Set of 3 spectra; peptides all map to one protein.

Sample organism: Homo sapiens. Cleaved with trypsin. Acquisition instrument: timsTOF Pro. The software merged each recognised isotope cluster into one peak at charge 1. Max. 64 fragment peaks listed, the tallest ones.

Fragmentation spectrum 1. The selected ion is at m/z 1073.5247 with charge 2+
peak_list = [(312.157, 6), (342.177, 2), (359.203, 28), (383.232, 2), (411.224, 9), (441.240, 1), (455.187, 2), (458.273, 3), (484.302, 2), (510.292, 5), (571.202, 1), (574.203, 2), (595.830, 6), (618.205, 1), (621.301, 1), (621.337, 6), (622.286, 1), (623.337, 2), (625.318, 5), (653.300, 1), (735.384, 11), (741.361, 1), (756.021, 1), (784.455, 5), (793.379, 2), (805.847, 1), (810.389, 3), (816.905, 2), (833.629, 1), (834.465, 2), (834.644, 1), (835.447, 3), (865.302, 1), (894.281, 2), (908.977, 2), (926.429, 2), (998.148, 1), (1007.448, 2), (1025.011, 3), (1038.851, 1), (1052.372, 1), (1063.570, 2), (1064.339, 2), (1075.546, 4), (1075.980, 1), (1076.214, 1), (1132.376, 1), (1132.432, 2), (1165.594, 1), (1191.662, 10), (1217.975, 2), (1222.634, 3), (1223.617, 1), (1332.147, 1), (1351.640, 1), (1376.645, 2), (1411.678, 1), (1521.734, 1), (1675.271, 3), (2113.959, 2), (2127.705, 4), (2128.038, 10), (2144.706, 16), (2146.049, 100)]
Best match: PVDVVDNADGTQTVNYVPSR (confidence 99%)
Peak labels: 312.157: b3, 342.177: y3-NH3, 359.203: y3, 383.232: a4, 411.224: b4, 441.240: y4-NH3, 458.273: y4, 510.292: b5, 621.337: y5, 625.318: b6, 735.384: y6, 793.379: b8-NH3, 810.389: b8, 1025.011: y19^2, 1063.570: y9, 1411.678: b14, 1521.734: y14, 2146.049: precursor

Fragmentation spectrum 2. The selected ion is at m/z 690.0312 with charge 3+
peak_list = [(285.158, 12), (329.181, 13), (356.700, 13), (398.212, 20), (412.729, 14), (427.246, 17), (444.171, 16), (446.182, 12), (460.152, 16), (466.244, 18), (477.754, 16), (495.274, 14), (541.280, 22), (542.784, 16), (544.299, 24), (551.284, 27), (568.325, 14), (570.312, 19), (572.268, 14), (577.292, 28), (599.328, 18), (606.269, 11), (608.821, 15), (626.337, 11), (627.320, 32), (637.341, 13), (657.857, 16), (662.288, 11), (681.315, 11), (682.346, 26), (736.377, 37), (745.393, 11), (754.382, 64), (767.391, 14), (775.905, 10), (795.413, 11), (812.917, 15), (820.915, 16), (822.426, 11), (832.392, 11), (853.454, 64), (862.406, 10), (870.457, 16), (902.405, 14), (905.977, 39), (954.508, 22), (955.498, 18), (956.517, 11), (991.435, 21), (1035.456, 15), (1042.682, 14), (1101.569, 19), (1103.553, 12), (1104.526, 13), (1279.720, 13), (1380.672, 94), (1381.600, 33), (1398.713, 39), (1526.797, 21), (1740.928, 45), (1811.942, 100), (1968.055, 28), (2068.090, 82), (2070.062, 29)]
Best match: TGVAVNKPAEFTVDAK(ac)HGGK (confidence 90%)
Peak labels: 285.158: internal-AVN, 329.181: b4, 398.212: y4, 477.754: y9^2, 542.784: y10-NH3^2, 551.284: y10^2, 568.325: y5, 599.328: b12-H2O^2, 637.341: y18^3, 657.857: b13^2, 736.377: y7-H2O, 754.382: y7, 820.915: y15^2, 853.454: y8, 870.457: y16^2, 905.977: y17^2, 954.508: y9, 955.498: y18^2, 1101.569: y10, 1380.672: y13-H2O, 1398.713: y13, 1526.797: y14, 2068.090: precursor

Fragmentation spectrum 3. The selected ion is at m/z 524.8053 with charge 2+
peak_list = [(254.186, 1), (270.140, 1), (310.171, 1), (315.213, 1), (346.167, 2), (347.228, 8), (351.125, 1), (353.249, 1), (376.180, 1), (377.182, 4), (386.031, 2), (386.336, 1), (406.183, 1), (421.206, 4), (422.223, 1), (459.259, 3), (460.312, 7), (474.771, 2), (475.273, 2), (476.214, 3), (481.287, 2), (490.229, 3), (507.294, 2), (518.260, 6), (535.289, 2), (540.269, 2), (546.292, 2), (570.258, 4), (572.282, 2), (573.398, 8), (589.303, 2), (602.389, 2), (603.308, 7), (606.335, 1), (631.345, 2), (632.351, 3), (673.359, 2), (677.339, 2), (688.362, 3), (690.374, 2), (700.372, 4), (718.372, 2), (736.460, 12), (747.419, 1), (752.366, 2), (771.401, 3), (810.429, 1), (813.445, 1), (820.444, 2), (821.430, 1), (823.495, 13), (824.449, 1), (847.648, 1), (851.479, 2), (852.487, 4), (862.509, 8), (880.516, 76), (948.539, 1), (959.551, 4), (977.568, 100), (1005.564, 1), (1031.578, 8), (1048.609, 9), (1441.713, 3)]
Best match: APGSYLISIK (confidence 99%)
Peak labels: 347.228: y3, 421.206: internal-GSYL, 460.312: y4, 476.214: b5, 518.260: internal-PGSYL, 573.398: y5, 589.303: b6, 631.345: internal-PGSYLI, 736.460: y6, 771.401: b8-H2O, 823.495: y7, 862.509: y8-H2O, 880.516: y8, 959.551: y9-H2O, 977.568: y9, 1048.609: precursor

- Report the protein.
  Filamin-A (FLNA, P21333).